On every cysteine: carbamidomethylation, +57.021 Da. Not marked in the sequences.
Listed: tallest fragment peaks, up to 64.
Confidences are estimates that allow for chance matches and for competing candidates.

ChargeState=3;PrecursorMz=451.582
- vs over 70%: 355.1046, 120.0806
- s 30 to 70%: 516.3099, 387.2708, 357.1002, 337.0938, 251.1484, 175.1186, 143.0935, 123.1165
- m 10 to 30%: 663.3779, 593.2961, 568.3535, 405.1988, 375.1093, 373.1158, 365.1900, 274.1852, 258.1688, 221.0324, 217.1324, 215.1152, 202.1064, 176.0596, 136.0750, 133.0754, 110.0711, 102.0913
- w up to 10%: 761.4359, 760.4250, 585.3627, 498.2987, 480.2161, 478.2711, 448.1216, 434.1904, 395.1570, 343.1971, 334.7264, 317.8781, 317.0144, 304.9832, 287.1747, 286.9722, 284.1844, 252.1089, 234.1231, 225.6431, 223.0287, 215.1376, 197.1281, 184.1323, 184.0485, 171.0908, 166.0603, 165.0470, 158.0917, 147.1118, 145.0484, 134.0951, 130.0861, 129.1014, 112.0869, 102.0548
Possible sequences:
1. IHNIDPFELVR [99%]
PTMs: none | Chemical formula: C62H97N17O17 | Theoretical neutral mass: 1351.7248 Da | Intensity explained: 35%
Peak annotations: imm. E at 102.0548; imm. H at 110.0711; imm. R-NH3 at 112.0869; imm. F at 120.0806; y1-NH3 at 158.0917; y1 at 175.1186; b2 at 251.1484; y2 at 274.1852; b3 at 365.1900; y3 at 387.2708; b4 at 478.2711; internal HNID at 480.2161; y4-H2O at 498.2987; y4 at 516.3099; b5 at 593.2961; y5 at 663.3779; y6 at 760.4250

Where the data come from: The protein sample was treated with trypsin for digestion. Measurements were performed with Q Exactive as the instrument. Where isotope peaks gave a fragment's charge, it was converted to its singly charged m/z.